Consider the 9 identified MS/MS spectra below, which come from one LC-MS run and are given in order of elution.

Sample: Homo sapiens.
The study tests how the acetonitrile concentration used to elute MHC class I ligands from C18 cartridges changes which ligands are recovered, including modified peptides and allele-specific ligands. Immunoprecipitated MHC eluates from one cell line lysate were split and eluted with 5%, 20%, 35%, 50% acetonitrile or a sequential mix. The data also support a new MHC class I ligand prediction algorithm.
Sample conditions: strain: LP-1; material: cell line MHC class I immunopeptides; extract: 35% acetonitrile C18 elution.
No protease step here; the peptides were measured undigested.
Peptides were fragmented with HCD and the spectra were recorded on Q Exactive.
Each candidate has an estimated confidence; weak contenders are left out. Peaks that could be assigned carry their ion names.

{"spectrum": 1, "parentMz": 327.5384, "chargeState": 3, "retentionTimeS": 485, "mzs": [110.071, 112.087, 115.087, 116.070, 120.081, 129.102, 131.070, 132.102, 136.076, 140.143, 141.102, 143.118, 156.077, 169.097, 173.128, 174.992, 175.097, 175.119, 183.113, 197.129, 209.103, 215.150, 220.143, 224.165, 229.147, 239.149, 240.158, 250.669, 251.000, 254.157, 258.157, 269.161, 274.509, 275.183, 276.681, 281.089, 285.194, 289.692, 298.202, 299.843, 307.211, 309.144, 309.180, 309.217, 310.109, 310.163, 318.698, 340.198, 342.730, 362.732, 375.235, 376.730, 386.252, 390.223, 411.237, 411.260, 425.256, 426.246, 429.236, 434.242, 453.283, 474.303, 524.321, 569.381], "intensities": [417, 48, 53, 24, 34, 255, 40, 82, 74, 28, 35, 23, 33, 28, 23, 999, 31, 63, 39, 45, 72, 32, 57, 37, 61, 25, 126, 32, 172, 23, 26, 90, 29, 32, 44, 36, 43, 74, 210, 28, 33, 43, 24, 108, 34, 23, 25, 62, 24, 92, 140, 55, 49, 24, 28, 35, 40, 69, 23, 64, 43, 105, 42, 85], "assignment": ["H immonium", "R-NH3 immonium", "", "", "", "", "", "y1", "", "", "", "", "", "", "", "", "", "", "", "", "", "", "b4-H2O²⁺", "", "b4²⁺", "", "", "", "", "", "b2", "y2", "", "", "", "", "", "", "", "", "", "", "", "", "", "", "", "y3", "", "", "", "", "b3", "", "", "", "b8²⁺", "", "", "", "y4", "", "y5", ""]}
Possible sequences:
#1 RTKAAIAHL | 99%

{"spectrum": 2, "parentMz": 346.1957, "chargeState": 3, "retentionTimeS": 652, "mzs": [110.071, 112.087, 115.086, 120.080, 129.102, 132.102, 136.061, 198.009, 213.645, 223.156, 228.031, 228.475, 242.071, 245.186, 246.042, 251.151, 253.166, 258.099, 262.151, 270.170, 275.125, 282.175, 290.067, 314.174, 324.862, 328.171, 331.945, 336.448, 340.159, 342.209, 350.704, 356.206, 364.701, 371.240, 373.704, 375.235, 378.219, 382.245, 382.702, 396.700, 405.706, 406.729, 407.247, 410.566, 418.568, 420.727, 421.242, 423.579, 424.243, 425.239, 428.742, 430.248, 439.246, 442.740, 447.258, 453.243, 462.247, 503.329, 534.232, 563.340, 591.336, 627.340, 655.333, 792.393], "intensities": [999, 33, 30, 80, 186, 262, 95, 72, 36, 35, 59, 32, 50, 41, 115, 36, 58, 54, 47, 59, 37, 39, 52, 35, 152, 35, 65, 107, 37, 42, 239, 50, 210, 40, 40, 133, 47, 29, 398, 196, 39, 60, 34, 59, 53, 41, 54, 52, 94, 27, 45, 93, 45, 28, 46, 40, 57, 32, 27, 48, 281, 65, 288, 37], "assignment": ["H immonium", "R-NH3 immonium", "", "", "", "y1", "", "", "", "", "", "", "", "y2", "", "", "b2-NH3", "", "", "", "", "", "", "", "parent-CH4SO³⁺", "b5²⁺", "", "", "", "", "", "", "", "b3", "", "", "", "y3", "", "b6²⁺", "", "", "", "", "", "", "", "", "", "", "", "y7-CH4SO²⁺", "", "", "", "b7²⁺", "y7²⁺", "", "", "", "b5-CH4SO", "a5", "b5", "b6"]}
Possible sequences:
#1 LRTM[Oxidation]HHLL | 99%

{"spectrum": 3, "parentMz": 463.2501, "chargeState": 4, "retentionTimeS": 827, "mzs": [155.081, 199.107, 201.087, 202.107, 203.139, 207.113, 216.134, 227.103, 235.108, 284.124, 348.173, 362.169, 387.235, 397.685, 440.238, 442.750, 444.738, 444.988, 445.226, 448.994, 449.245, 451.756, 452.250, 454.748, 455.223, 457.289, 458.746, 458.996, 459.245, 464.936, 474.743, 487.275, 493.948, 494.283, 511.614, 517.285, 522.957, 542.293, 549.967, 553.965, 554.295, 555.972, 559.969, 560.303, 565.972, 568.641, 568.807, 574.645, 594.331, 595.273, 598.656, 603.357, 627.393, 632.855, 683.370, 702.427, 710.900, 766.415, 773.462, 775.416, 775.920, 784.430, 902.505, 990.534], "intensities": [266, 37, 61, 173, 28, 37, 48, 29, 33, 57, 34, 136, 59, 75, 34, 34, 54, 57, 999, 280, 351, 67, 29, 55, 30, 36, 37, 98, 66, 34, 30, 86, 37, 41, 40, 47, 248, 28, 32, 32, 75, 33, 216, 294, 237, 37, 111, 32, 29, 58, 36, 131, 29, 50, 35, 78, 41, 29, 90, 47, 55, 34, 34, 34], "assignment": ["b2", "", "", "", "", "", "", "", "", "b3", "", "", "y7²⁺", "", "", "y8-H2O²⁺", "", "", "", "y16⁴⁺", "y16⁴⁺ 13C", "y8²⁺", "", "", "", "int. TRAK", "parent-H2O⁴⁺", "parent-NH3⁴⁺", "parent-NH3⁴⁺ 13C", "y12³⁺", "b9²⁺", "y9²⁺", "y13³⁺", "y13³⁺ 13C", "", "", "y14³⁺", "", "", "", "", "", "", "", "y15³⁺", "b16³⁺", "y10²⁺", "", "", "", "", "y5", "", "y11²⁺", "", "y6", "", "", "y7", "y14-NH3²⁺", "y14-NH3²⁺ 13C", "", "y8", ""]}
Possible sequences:
#1 GPESSKKYAEAVTRAKQ | 99%

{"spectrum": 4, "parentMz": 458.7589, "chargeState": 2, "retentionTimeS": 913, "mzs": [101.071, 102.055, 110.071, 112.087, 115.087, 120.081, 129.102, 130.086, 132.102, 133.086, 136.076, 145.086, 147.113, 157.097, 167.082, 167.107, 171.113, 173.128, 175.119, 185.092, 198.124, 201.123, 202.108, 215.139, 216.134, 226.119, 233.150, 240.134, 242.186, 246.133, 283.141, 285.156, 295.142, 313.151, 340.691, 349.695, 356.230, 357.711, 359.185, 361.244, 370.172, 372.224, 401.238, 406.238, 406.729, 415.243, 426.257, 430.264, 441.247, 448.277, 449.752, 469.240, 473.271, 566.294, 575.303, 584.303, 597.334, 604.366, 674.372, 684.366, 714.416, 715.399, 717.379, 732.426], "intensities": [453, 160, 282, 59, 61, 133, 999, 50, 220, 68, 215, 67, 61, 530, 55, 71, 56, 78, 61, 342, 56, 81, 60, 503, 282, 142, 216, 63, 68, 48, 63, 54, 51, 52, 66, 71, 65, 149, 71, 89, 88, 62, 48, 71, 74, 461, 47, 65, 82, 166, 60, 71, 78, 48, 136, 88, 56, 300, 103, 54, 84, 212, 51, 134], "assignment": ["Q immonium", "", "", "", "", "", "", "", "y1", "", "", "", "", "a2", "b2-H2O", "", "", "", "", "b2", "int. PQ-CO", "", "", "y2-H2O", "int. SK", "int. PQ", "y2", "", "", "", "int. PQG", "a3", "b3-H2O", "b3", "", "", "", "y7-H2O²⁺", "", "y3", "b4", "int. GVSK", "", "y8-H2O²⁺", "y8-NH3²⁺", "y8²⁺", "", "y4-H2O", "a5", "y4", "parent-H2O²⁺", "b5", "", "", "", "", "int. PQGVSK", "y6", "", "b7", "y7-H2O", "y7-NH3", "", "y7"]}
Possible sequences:
#1 SPQGVSKTL | 99%

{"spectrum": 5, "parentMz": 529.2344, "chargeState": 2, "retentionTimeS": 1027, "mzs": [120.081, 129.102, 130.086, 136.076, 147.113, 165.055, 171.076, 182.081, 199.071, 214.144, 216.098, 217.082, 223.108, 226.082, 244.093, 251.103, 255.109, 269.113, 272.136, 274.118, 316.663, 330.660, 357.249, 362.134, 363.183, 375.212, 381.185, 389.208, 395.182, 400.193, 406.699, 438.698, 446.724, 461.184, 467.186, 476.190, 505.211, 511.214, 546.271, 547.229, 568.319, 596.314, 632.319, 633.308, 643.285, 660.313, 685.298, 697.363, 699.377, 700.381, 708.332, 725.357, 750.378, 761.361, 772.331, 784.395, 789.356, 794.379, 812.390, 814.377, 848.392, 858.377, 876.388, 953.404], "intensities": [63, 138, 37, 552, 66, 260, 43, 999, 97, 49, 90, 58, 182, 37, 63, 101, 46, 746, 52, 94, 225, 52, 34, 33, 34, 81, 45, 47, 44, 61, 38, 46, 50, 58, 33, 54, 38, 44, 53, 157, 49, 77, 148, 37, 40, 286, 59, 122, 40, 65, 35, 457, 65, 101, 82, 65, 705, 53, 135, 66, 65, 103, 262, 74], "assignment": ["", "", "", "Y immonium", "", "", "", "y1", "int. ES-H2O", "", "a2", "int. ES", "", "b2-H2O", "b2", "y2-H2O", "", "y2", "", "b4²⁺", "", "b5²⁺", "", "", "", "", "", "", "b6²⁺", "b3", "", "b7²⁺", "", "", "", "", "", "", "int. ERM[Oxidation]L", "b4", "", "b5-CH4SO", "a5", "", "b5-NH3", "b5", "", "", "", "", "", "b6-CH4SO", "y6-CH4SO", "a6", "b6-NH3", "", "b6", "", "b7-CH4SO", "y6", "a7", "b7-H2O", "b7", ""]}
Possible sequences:
#1 NERM[Oxidation]LESY | 99%

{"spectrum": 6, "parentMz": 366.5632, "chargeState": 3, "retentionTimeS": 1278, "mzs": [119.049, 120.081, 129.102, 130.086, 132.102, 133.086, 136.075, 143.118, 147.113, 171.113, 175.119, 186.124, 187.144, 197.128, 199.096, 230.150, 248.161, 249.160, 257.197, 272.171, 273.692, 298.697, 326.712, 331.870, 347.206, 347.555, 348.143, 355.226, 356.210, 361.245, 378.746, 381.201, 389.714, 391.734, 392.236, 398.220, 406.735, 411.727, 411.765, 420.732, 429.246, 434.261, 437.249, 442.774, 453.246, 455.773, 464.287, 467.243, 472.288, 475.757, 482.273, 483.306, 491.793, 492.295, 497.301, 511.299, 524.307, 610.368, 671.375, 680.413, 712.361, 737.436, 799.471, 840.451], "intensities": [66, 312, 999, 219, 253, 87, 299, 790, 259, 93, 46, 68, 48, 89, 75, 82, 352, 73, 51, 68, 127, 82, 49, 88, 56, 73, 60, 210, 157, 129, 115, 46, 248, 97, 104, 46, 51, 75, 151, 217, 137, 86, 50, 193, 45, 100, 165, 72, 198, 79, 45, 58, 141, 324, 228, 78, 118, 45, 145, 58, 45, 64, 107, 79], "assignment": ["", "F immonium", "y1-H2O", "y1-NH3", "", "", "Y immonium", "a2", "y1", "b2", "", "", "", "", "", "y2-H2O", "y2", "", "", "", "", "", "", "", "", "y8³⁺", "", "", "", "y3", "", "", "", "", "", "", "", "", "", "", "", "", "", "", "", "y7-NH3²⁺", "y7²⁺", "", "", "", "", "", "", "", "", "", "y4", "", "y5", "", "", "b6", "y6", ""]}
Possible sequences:
#1 GLKKFYITK | 99%

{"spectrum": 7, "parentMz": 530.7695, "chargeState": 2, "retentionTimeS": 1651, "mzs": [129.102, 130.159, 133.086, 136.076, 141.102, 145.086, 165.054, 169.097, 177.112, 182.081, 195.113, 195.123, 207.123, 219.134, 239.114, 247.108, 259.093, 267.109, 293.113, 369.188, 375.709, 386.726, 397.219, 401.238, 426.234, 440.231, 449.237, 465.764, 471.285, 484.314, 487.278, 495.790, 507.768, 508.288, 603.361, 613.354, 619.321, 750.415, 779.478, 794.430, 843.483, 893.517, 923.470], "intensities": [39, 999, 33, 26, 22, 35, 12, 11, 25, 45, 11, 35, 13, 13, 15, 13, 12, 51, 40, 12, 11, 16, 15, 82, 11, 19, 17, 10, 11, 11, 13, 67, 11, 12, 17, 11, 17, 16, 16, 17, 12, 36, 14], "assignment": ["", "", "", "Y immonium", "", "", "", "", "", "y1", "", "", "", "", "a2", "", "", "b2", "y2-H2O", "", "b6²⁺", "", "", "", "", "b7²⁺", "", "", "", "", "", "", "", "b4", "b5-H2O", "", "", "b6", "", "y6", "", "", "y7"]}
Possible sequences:
#1 HELKIEEY | 90%

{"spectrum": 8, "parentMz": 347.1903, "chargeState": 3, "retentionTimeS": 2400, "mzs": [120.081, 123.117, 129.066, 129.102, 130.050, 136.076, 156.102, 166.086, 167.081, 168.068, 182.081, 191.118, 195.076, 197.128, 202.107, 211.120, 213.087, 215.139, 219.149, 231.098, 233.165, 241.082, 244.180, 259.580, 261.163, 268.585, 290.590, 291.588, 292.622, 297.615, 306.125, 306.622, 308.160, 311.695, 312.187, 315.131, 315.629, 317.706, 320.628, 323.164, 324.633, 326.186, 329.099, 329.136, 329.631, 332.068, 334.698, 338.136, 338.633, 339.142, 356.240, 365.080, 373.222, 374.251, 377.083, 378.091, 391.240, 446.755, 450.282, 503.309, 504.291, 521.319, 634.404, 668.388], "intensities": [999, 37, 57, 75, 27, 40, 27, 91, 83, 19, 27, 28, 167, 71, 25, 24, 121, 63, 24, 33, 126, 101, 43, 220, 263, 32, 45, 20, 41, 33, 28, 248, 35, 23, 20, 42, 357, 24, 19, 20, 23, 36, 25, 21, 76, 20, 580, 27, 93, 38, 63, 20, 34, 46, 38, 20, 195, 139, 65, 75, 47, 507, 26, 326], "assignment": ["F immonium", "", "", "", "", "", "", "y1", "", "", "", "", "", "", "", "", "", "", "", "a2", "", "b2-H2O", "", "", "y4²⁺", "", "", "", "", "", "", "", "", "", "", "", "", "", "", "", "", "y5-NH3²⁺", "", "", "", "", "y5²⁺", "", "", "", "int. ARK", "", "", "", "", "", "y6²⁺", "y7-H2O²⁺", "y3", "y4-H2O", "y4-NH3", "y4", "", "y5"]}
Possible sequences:
#1 EELFARKF | 99%

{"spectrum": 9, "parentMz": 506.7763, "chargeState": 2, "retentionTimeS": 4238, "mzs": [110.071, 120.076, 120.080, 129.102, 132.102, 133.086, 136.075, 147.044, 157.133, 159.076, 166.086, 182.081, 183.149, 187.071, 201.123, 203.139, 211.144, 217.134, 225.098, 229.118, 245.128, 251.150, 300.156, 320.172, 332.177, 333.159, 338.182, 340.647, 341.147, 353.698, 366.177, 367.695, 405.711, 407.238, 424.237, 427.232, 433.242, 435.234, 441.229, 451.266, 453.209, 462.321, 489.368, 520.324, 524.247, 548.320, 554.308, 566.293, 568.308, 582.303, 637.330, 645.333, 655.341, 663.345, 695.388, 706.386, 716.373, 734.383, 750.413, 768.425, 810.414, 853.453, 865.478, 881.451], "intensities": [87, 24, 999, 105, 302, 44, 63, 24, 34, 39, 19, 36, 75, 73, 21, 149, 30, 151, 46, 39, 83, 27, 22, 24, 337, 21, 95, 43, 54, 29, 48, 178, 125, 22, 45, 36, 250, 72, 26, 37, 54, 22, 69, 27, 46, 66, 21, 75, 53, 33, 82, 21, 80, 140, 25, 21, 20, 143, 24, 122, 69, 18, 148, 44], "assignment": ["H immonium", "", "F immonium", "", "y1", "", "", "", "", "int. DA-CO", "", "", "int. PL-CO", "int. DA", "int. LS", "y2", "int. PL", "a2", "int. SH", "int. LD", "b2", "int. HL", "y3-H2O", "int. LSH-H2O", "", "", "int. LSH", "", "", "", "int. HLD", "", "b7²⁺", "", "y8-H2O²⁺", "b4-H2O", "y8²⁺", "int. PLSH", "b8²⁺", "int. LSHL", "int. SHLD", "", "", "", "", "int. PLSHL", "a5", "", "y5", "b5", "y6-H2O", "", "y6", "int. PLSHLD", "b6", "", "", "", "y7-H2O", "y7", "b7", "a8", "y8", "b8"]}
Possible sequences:
#1 FPLSHLDAL | 99%